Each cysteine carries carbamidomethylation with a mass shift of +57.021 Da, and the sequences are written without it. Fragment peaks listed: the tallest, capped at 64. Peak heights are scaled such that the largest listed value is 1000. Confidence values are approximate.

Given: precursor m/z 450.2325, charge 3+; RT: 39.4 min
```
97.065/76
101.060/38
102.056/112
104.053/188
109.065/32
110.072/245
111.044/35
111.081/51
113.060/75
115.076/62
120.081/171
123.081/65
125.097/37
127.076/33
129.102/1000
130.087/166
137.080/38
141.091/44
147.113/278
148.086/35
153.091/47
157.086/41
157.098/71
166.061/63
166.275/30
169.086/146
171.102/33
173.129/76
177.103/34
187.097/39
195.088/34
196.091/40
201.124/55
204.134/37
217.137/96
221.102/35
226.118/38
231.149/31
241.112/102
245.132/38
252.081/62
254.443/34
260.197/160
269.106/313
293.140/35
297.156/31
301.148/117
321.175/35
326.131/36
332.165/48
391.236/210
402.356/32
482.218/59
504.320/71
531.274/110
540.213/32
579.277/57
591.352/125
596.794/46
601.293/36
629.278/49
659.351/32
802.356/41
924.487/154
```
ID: GVMHGFESIMLK
Confidence in the match: secure
Modifications: none | Chemical formula: C60H97N15O16S2 | Mass error: +5.7 ppm | Intensity explained: 69% | Bonds covered: 10 of 11 | Source protein: Tryptophan synthase beta chain (trpB, B0MDJ5) | Precursor neutral mass: 1347.676 Da
Fragment matches: a2+ = 129.102, int MH = 269.106, y1+ = 147.113, immonium H = 110.072, y3+ = 391.236, immonium M = 104.053, immonium F = 120.081, y1-NH3+ = 130.087, y2+ = 260.197, y8+ = 924.487, y5+ = 591.352, immonium E = 102.056, y9++ = 531.274, int MH-CO = 241.112, int IM-CO = 217.137, int SI-CO = 173.129, b2+ = 157.098, y4+ = 504.320, b5+ = 482.218, int SI = 201.124, b6+ = 629.278, int SIM = 332.165, y10++ = 596.794, int IM = 245.132, a6+ = 601.293, int HG = 195.088

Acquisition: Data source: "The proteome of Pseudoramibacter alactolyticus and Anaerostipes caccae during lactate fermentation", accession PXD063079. Organisms in this study: Anaerostipes caccae and Pseudoramibacter alactolyticus. Conditions of this sample: material: cells; time: mid-exponential phase. The peptides result from digestion with trypsin. Mass spectrometer Q Exactive, fragmentation HCD.